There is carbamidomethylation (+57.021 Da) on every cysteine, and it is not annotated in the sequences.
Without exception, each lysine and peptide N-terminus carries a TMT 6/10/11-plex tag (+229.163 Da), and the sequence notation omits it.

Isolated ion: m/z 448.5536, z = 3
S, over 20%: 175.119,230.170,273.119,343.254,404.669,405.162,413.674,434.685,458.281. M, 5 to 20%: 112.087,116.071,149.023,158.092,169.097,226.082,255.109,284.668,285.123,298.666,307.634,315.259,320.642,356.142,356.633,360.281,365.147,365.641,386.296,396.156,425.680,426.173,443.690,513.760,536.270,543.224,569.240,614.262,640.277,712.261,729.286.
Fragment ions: no ion series assigned
Best candidate: no reliable match

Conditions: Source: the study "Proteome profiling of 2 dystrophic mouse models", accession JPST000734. The sample was taken from Mus musculus. For digestion, trypsin was used. Acquisition: HCD on Q Exactive.